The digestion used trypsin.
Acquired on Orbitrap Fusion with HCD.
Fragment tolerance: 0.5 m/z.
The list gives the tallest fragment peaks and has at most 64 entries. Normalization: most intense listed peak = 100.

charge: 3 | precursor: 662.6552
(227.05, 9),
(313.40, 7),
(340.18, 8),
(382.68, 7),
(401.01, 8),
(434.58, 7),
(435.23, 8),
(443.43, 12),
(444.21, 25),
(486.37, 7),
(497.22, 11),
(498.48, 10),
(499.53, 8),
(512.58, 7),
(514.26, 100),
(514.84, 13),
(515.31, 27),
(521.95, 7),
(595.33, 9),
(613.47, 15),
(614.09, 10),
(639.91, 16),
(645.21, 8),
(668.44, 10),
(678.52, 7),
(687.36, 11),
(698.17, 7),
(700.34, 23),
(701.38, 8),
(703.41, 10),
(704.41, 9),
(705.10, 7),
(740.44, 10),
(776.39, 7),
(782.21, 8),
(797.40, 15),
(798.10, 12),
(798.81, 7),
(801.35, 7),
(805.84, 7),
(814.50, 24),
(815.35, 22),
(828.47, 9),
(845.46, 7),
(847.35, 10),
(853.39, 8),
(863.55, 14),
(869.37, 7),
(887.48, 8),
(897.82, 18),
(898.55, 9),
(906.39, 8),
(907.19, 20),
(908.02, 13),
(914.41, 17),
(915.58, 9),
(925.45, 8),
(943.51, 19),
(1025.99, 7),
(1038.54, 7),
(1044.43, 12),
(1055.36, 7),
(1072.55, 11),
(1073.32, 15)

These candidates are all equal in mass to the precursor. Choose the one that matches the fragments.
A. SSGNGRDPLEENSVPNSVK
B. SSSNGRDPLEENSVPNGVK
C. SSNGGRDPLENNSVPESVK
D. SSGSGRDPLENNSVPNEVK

Chosen: B (SSSNGRDPLEENSVPNGVK). The b and y ion matches total 1 for A, 14 for B, 1 for C and 4 for D.

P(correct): 99%
Ions assigned:
514.26 y5
613.47 y6
687.36 b13²⁺ or b7-NH3
700.34 y7
701.38 y7 13C
776.39 b15-H2O²⁺
801.35 b8
805.84 y15²⁺
814.50 y8
906.39 y17²⁺
914.41 b9
915.58 b9 13C
943.51 y9
1072.55 y10